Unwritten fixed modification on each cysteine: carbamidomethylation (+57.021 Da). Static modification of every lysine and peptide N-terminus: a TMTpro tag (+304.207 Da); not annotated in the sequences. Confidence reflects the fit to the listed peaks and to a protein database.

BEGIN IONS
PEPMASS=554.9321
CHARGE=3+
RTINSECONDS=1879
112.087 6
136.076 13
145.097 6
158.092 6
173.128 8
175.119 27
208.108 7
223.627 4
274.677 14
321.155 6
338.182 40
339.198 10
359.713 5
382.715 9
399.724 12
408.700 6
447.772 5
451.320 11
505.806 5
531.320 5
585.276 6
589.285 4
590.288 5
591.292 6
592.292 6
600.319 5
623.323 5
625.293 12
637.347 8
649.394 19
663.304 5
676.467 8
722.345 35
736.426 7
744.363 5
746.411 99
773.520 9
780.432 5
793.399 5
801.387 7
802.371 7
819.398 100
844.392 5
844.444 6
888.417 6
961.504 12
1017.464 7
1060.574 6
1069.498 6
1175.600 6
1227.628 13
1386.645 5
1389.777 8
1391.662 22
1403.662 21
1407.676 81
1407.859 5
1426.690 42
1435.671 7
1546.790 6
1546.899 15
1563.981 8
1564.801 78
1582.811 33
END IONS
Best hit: SRES(ph)PPGTEYR [high, 99%]
Formula: C61[13C]7H109N18[15N]2O26P
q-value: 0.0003
Observed mass: 1661.774 Da
Stretches of unproven order: S1-R2, G7-E9
Labelled peaks: imm R-NH3 = 112.087 | imm Y = 136.076 | y1-NH3 = 158.092 | y1 = 175.119 | b2++ = 274.677 | y2-NH3 = 321.155 | y2 = 338.182 | b3++ = 339.198 | b2-NH3 = 531.320 | y5 = 625.293 | a3 = 649.394 | b9++ = 663.304 | y6 = 722.345 | b4-H3PO4 = 746.411 | y7-H2O = 801.387 | y7-NH3 = 802.371 | y7 = 819.398 | b4 = 844.392 | y8-H3PO4 = 888.417 | y9-H3PO4 = 1017.464 | b9-H3PO4 = 1227.628

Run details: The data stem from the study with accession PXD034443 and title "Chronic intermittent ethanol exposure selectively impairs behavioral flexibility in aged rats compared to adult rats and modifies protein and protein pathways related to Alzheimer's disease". The analysed material came from Rattus norvegicus. Experimental condition: material: hippocampus; time: young adult (8 weeks old at start); extract: phosphopeptide enrichment; tmt mix: ethanol gavage and water gavage rats; fraction: 3. Cleavage enzyme: trypsin. Instrument: Q Exactive HF.